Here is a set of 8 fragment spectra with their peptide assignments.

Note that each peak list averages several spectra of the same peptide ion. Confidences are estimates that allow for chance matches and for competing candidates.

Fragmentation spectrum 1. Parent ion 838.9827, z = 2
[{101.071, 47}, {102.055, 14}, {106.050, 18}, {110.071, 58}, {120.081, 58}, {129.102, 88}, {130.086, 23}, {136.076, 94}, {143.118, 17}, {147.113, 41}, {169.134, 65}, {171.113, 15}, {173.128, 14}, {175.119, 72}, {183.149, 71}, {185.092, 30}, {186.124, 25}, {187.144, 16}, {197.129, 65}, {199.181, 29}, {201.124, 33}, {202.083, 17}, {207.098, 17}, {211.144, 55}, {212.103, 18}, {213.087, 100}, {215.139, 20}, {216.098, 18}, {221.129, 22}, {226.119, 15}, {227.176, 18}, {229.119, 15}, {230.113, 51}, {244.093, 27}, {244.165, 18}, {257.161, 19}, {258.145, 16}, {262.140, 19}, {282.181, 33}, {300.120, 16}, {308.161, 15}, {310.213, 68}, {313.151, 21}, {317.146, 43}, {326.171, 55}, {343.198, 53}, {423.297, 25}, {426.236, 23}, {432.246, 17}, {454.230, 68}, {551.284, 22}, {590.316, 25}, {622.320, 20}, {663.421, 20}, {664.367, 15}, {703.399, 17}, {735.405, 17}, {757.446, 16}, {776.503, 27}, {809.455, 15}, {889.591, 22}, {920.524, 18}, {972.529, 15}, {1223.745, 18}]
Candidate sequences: {"LPDQPLAGKPVLIQTS": "99%"}
Modified residues: none
Theoretical neutral mass: 1675.9509 Da
Explained intensity: 36%
Annotated peaks:
* 106.050 = y1
* 207.098 = y2
* 757.446 = y7
* 1223.745 = y12
* 211.144 = b2
* 326.171 = b3
* 454.230 = b4
* 551.284 = b5
* 664.367 = b6
* 735.405 = b7
* 920.524 = b9
* 317.146 = y3-H2O
* 308.161 = b3-H2O
* 183.149 = a2
* 426.236 = a4
* 257.161 = int(AGK)
* 282.181 = int(PLA)
* 310.213 = int(PVL)
* 343.198 = int(IQT)
* 423.297 = int(PVLI)
* 622.320 = int(PDQPLA)
* 101.071 = Imm-Q

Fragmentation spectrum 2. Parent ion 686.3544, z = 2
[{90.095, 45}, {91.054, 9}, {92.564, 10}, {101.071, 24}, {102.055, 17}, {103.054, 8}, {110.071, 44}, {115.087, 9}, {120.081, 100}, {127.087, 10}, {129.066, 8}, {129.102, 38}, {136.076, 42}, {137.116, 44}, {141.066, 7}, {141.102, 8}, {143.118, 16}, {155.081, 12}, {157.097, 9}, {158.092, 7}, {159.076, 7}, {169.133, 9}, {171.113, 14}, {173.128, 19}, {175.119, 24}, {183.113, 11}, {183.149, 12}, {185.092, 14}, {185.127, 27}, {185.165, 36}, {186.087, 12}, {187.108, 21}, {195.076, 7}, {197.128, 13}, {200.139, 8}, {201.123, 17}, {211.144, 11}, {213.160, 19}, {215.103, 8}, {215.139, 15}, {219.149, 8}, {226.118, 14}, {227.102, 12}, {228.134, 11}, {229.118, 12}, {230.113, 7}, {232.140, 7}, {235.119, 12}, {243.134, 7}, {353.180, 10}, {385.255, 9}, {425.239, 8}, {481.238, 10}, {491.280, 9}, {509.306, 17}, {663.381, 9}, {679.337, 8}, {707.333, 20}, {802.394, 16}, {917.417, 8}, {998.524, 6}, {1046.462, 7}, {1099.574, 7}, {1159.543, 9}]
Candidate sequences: {"LVLEDGTQFHGR": "99%"}
Modified residues: none
Theoretical neutral mass: 1370.6943 Da
Explained intensity: 31%
Annotated peaks:
* 175.119 = y1
* 232.140 = y2
* 802.394 = y7
* 917.417 = y8
* 1046.462 = y9
* 1159.543 = y10
* 213.160 = b2
* 158.092 = y1-NH3
* 185.165 = a2
* 101.071 = Imm-Q
* 102.055 = Imm-E
* 110.071 = Imm-H
* 120.081 = Imm-F

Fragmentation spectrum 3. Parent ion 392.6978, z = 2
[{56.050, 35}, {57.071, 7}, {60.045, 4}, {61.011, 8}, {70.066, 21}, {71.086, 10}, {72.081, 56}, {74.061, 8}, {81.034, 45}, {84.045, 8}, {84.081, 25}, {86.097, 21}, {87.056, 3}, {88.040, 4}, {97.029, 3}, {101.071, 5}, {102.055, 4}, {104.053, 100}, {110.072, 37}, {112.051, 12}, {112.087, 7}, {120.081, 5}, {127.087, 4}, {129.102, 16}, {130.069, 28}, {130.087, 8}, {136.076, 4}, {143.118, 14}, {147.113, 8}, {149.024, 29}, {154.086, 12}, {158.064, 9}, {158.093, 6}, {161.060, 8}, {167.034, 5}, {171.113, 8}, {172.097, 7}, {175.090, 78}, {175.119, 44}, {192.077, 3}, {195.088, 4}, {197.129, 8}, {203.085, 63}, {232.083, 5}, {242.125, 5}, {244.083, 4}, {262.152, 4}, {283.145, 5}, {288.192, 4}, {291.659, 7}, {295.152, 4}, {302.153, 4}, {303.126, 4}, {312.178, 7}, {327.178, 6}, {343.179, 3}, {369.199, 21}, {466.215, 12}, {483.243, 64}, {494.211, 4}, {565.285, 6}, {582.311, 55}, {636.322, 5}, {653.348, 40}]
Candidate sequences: {"MAVNGHR": "99%"}
Modified residues: none
Theoretical neutral mass: 783.3810 Da
Explained intensity: 62%
Annotated peaks:
* 175.119 = y1
* 312.178 = y2
* 369.199 = y3
* 483.243 = y4
* 242.125 = y4^2
* 582.311 = y5
* 291.659 = y5^2
* 653.348 = y6
* 327.178 = y6^2
* 203.085 = b2
* 302.153 = b3
* 158.093 = y1-NH3
* 295.152 = y2-NH3
* 466.215 = y4-NH3
* 565.285 = y5-NH3
* 283.145 = y5-NH3^2
* 636.322 = y6-NH3
* 175.090 = a2
* 143.118 = int(AV-CO)
* 171.113 = int(AV)
* 195.088 = int(GH)
* 72.081 = Imm-V
* 87.056 = Imm-N
* 104.053 = Imm-M
* 110.072 = Imm-H
* 112.087 = Imm-R-NH3

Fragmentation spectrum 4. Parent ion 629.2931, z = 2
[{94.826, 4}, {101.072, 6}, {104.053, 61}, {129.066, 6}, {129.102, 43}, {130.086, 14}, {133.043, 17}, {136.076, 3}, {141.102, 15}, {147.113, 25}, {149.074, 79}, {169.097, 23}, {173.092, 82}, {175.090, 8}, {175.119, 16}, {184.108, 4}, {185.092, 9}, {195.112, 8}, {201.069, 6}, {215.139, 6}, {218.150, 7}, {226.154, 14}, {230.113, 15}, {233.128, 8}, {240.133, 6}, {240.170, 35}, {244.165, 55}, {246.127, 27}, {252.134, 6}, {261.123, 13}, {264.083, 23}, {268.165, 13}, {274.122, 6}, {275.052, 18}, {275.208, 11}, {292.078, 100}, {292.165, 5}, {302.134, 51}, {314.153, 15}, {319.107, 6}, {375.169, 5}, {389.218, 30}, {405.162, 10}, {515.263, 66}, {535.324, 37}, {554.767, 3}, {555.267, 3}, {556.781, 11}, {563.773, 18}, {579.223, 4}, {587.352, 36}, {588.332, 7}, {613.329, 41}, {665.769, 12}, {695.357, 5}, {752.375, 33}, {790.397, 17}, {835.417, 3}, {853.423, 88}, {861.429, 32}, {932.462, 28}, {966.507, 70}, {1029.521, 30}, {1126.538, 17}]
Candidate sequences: {"MC(cam)ITGC(cam)PYKK": "99%"}
Modified residues: carbamidomethylation on C2 and carbamidomethylation on C6
Theoretical neutral mass: 1256.5716 Da
Explained intensity: 42%
Annotated peaks:
* 147.113 = y1
* 275.208 = y2
* 535.324 = y4
* 695.357 = y5
* 752.375 = y6
* 853.423 = y7
* 966.507 = y8
* 1126.538 = y9
* 563.773 = y9^2
* 292.078 = b2
* 405.162 = b3
* 129.102 = y1-H2O
* 130.086 = y1-NH3
* 835.417 = y7-H2O
* 554.767 = y9-H2O^2
* 264.083 = a2
* 319.107 = int(TGC(cam))
* 375.169 = int(C(cam)IT)
* 389.218 = int(PYK)
* 104.053 = Imm-M
* 133.043 = Imm-C(cam)
* 136.076 = Imm-Y
* 555.267 = y9-H2O^2 isotope

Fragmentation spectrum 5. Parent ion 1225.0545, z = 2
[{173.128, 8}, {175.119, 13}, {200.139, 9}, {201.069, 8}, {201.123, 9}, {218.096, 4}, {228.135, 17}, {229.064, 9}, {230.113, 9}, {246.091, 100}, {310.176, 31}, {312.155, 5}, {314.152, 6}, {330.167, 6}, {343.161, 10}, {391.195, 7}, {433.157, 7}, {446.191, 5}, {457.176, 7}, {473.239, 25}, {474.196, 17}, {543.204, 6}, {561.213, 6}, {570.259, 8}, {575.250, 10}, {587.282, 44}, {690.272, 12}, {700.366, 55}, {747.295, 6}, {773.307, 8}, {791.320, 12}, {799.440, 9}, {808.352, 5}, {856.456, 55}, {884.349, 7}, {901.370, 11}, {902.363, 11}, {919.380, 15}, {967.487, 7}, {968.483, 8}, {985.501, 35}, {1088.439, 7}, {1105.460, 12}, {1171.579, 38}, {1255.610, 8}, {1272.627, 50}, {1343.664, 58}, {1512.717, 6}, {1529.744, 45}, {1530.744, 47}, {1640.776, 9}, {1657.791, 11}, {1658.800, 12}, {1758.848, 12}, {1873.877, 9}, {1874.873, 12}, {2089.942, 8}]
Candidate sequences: {"MNIDTDTQ(deam)WATWEGVLNYYK": "85%", "MN(deam)IDTDTQWATWEGVLNYYK": "15%"}
The site of the modification is ambiguous.
Modified residues: deamidation on Q8
Theoretical neutral mass: 2448.0944 Da
Explained intensity: 82%
Annotated peaks (top candidate):
* 310.176 = y2
* 473.239 = y3
* 587.282 = y4
* 700.366 = y5
* 799.440 = y6
* 856.456 = y7
* 985.501 = y8
* 1171.579 = y9
* 1272.627 = y10
* 1343.664 = y11
* 1529.744 = y12
* 1874.873 = y15
* 246.091 = b2
* 575.250 = b5
* 690.272 = b6
* 791.320 = b7
* 570.259 = y4-NH3
* 967.487 = y8-H2O
* 1255.610 = y10-NH3
* 1512.717 = y12-NH3
* 1640.776 = y13-H2O
* 229.064 = b2-NH3
* 457.176 = b4-NH3
* 773.307 = b7-H2O
* 902.363 = b8-H2O
* 1088.439 = b9-H2O
* 218.096 = a2
* 200.139 = int(NI-CO)
* 228.135 = int(NI)
* 312.155 = int(IDT-H2O)
* 330.167 = int(IDT)
* 343.161 = int(NID)
* 391.195 = int(LNY)
* 433.157 = int(DTDT)
* 474.196 = int(TWEG)
* 968.483 = y8-H2O isotope
* 1530.744 = y12 isotope

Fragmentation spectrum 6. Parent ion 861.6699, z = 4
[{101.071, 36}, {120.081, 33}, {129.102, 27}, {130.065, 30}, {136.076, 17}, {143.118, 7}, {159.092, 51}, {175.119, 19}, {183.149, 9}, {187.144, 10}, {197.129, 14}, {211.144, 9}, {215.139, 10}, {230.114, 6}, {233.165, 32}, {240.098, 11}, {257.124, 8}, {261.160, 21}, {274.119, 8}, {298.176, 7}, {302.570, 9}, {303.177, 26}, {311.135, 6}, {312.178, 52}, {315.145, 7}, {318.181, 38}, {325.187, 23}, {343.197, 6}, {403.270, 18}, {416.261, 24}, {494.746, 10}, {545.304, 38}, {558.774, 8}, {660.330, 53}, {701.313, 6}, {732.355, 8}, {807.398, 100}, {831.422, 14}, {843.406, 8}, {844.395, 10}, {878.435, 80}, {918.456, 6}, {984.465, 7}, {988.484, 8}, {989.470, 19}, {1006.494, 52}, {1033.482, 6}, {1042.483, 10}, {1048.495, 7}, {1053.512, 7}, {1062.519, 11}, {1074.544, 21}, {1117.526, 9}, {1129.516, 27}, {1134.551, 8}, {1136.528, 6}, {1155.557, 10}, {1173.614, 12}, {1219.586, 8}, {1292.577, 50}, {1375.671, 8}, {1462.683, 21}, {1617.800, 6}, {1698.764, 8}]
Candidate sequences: {"LTQPLKYDDVSDC(cam)YKPLSWQQAFDEIGAR": "99%"}
Modified residues: carbamidomethylation on C13
Theoretical neutral mass: 3442.6504 Da
Explained intensity: 65%
Annotated peaks:
* 175.119 = y1
* 303.177 = y3
* 416.261 = y4
* 545.304 = y5
* 660.330 = y6
* 807.398 = y7
* 878.435 = y8
* 1006.494 = y9
* 1134.551 = y10
* 1617.800 = y14
* 215.139 = b2
* 343.197 = b3
* 1074.544 = b9
* 1173.614 = b10
* 1375.671 = b12
* 1698.764 = b14
* 1062.519 = b18^2
* 1155.557 = b19^2
* 1219.586 = b20^2
* 988.484 = y9-H2O
* 989.470 = y9-NH3
* 494.746 = y9-H2O^2
* 1117.526 = y10-NH3
* 558.774 = y10-H2O^2
* 197.129 = b2-H2O
* 325.187 = b3-H2O
* 1053.512 = b18-H2O^2
* 187.144 = a2
* 183.149 = int(PL-CO)
* 211.144 = int(PL)
* 230.114 = int(TQ)
* 257.124 = int(QQ)
* 274.119 = int(SW)
* 298.176 = int(PLS)
* 315.145 = int(WQ)
* 732.355 = int(PLKYDD)
* 101.071 = Imm-Q
* 120.081 = Imm-F
* 136.076 = Imm-Y
* 159.092 = Imm-W

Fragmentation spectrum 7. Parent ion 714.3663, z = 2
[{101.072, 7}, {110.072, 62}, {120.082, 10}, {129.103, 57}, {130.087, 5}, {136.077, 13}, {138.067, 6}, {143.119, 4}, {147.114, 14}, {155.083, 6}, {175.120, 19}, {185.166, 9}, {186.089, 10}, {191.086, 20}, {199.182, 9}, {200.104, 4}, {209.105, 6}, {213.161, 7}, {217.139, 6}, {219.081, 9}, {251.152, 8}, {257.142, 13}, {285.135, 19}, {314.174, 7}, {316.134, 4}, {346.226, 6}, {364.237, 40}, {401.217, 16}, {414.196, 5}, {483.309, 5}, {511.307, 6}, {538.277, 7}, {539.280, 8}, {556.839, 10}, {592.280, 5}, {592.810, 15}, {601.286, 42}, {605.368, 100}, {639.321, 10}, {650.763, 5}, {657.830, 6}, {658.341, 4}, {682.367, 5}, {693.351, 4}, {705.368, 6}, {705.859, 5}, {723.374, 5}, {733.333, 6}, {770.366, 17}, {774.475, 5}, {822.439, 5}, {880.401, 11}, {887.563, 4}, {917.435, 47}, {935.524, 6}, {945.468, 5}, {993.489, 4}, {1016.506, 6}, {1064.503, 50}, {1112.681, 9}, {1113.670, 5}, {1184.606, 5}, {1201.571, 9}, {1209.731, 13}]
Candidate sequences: {"LLHFFMTHPER": "99%"}
Modified residues: none
Theoretical neutral mass: 1426.7180 Da
Explained intensity: 49%
Annotated peaks:
* 175.120 = y1
* 401.217 = y3
* 538.277 = y4
* 639.321 = y5
* 770.366 = y6
* 917.435 = y7
* 1064.503 = y8
* 1201.571 = y9
* 601.286 = y9^2
* 657.830 = y10^2
* 364.237 = b3
* 511.307 = b4
* 592.280 = y9-H2O^2
* 346.226 = b3-H2O
* 199.182 = a2
* 483.309 = a4
* 705.368 = precursor-H2O^2
* 705.859 = precursor-NH3^2
* 251.152 = int(LH)
* 257.142 = int(HF-CO)
* 285.135 = int(HF)
* 110.072 = Imm-H
* 120.082 = Imm-F
* 658.341 = y10^2 isotope

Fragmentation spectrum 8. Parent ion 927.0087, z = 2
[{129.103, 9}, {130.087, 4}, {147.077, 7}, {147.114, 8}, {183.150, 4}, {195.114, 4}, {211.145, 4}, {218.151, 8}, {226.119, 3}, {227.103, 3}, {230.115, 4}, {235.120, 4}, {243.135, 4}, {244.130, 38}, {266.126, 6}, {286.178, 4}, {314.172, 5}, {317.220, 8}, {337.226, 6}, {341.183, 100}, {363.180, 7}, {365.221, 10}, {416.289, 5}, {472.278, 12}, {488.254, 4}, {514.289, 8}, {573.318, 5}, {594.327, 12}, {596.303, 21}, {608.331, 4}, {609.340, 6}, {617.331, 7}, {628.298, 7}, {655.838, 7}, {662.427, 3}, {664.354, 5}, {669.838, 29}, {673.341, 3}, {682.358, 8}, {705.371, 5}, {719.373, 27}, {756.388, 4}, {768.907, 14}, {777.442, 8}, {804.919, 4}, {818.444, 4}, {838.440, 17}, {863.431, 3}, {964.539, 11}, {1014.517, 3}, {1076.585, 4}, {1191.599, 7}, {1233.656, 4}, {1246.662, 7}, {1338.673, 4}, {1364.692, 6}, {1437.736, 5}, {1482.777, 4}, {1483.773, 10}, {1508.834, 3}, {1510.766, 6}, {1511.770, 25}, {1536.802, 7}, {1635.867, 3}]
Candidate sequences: {"LRQHELPAMDFVVVAK": "99%"}
Modified residues: none
Theoretical neutral mass: 1852.0029 Da
Explained intensity: 30%
Annotated peaks:
* 147.114 = y1
* 218.151 = y2
* 317.220 = y3
* 416.289 = y4
* 662.427 = y6
* 664.354 = b5
* 777.442 = b6
* 1191.599 = b10
* 596.303 = b10^2
* 1338.673 = b11
* 669.838 = b11^2
* 1437.736 = b12
* 719.373 = b12^2
* 1536.802 = b13
* 768.907 = b13^2
* 1635.867 = b14
* 818.444 = b14^2
* 129.103 = y1-H2O
* 130.087 = y1-NH3

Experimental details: The origin of the sample is Escherichia coli. Acquired with HCD fragmentation.